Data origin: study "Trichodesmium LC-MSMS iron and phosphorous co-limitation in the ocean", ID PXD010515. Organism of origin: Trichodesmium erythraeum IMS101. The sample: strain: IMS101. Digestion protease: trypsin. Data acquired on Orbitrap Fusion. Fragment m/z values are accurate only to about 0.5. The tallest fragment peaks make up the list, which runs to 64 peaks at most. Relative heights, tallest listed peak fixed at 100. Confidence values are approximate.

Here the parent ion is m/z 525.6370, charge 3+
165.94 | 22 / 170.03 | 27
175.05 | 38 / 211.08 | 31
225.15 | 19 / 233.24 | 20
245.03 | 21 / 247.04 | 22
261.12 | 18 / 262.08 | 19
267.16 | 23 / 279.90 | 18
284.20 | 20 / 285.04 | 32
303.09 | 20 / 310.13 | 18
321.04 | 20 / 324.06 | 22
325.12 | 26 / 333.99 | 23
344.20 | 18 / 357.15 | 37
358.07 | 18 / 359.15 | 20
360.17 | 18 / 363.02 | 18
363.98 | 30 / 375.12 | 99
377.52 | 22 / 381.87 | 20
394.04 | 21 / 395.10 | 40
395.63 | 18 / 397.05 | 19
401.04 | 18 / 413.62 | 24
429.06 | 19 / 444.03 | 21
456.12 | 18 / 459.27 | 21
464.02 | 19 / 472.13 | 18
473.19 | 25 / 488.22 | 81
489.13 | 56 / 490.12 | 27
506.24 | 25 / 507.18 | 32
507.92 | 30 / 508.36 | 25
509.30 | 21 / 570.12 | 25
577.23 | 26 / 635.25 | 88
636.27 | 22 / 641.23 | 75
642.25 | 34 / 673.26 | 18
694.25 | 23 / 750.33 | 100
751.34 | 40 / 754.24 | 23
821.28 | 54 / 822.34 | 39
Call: VM(+15.99)PLIALADFIISR
Certainty: 0.99
Modifications: oxidation on M2
Theoretical neutral mass: 1573.8902 Da
Error: -0.6 ppm
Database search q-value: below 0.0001
Protein match: dimethylallyltranstransferase (Tery_4173, Q10X45)
Observed mass: 1573.889 Da
Residues whose order the peaks leave open: V1-M2, P3-A6
What each peak is:
750.33	y6
375.12	y3
635.25	y5
488.22	y4
641.23	b6
821.28	y7
751.34	y6 isotope
175.05	y1
642.25	b6 isotope
247.04	b2
636.27	y5 isotope
245.03	y2-NH3 or y4²⁺
262.08	y2